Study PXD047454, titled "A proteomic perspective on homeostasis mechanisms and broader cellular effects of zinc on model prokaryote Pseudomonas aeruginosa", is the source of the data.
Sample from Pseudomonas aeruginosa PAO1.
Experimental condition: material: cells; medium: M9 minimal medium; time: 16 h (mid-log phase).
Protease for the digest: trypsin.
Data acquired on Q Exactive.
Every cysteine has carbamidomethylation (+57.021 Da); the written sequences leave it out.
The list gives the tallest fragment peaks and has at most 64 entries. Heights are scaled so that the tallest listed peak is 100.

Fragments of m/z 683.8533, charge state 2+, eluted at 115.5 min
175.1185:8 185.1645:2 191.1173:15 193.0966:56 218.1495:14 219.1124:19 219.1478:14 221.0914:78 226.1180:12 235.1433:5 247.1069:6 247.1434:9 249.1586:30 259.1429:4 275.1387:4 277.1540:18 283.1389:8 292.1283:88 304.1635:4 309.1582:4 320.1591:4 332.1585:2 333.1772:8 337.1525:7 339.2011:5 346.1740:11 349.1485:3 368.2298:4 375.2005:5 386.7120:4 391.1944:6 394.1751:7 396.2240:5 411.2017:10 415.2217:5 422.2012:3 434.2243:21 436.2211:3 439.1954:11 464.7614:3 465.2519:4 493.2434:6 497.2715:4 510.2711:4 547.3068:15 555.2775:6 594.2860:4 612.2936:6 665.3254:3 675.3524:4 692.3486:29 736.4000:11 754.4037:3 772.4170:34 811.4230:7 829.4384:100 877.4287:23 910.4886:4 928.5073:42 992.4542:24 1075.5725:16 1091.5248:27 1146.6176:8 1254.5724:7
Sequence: GYAFVGPQLTDAK
P(correct): 99%
Mods: none
Formula: C63H95N15O19
Theoretical neutral mass: 1365.6929 Da
Precursor mass error: -0.6 ppm
Intensity explained: 68%
Bonds covered: 9 of 12
Taxon: Pseudomonas aeruginosa
Observed mass: 1365.692 Da
Order taken from the database: G1-Y2, P7-Q8, A12-K13
Peak annotations:
218.1495	y2
333.1772	y3
434.2243	y4
547.3068	y5
772.4170	y7
386.7120	y7²⁺
829.4384	y8
415.2217	y8²⁺
928.5073	y9
464.7614	y9²⁺
1075.5725	y10
1146.6176	y11
221.0914	b2
292.1283	b3
439.1954	b4
754.4037	y7-H2O
811.4230	y8-H2O
910.4886	y9-H2O
193.0966	a2
411.2017	a4
191.1173	AF-CO internal
219.1124	AF internal
219.1478	FV-CO internal
226.1180	PQ internal
247.1434	FV internal
283.1389	GPQ internal
304.1635	FVG internal
339.2011	PQL internal
375.2005	AFVG internal
396.2240	GPQL internal
555.2775	PQLTD internal
Apparently also in the isolation window: IYVDGQPYAWR (2+, m/z 684.34): y1 175.1185, b2 277.1540, y5 692.3486, y7 877.4287, y8 992.4542, y9 1091.5248